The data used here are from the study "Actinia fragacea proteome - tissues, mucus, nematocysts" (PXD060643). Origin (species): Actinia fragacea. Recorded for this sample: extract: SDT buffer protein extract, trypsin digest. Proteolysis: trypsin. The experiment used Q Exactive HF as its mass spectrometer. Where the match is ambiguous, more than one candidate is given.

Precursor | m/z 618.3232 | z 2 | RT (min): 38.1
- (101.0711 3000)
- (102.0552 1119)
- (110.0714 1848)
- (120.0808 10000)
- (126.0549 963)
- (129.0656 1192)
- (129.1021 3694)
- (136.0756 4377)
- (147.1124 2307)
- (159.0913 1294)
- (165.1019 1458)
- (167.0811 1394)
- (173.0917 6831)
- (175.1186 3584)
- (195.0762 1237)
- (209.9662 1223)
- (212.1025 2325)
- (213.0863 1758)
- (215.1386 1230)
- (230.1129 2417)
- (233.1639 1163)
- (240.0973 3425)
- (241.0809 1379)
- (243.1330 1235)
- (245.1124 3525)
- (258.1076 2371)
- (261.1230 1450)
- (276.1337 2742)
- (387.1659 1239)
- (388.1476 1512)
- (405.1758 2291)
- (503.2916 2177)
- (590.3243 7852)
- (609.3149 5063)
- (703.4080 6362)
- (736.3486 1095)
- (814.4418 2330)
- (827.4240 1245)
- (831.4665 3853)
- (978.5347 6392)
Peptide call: QEFQLSSQIR
Estimated probability: 0.99
Modified residues: none; Matched intensity: 62%; Backbone bonds with an ion: 6 of 9; Neutral mass: 1234.632 Da; Order not shown by the fragments: Q1-E2, S7-I9
Annotated peaks: 120.0808 (F immonium) | 590.3243 (y5) | 978.5347 (y8) | 703.4080 (y6) | 609.3149 (p-H2O 2+) | 831.4665 (y7) | 175.1186 (y1) | 240.0973 (b2-H2O) | 101.0711 (a1) | 276.1337 (internal-FQ) | 230.1129 (a2) | 258.1076 (b2) | 814.4418 (y7-NH3) | 405.1758 (b3) | 503.2916 (y4) | 388.1476 (b3-NH3) | 241.0809 (b2-NH3) | 387.1659 (b3-H2O) | 102.0552 (E immonium)